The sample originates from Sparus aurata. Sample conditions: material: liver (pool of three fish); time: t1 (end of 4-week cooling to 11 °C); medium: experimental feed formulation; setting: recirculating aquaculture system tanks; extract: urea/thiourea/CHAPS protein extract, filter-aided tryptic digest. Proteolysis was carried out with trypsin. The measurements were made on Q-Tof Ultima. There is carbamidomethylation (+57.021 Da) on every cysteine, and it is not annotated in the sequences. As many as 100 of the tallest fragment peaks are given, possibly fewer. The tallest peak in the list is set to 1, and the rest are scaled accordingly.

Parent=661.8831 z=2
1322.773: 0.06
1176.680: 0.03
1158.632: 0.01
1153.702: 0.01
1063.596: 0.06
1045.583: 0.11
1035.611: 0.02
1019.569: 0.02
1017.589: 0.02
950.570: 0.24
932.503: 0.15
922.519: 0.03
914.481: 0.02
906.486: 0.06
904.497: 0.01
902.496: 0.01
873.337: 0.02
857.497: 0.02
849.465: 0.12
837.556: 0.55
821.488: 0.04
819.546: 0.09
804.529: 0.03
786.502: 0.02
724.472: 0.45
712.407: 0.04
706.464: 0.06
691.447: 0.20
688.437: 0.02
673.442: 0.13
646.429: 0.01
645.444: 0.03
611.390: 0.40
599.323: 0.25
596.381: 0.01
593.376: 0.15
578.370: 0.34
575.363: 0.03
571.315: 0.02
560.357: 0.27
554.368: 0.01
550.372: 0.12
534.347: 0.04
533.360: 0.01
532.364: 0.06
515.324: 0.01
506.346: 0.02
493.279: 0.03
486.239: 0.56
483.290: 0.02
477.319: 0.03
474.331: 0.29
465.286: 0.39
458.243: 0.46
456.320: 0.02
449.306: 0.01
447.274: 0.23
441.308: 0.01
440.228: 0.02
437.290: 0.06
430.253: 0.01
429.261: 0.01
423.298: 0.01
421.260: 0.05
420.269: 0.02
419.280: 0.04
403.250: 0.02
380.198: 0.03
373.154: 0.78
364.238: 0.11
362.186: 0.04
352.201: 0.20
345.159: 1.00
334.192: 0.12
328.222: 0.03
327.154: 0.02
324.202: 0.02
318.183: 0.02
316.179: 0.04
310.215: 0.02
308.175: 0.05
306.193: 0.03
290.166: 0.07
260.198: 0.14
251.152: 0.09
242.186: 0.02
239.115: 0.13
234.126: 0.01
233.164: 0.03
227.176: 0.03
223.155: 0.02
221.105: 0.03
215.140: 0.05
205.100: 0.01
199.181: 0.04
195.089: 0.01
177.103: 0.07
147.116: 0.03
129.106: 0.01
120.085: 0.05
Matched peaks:
260.198,y2 +LK
474.331,y4 +TL
611.390,y5 +H
724.472,y6 +L
837.556,y7 +L
419.280,y7²⁺
373.154,b4
486.239,b5 +I
599.323,b6 +L
712.407,b7 +L
849.465,b8 +H
1063.596,b10 +TL
1176.680,b11 +L
242.186,y2-H2O
456.320,y4-H2O
593.376,y5-H2O
706.464,y6-H2O
819.546,y7-H2O
932.503,b9-H2O
1045.583,b10-H2O
345.159,a4
458.243,a5
199.181,internal IL-CO
215.140,internal TL
221.105,internal HT-H2O
223.155,internal LH-CO
227.176,internal IL
239.115,internal HT
251.152,internal LH
310.215,internal TLL-H2O
318.183,internal GFI
328.222,internal TLL
352.201,internal LHT
364.238,internal LLH
465.286,internal LLHT
477.319,internal ILLH
Interpretation: (-17.03)-QGGFILLHTLLK [secure, 99%]
PTMs: cyclisation to pyroglutamate on the N-terminus | Calculated monoisotopic mass: 1321.7758 Da | Error: -18.3 ppm | Explained intensity: 69% | Cleavages seen: 7 of 11 | Protein: Fatty acid synthase (FASN, A0A671VFH0) | Position in protein: 1349-1360 | Observed mass: 1321.752 Da | Residues the ladder does not order: Q1-F4, T9-L10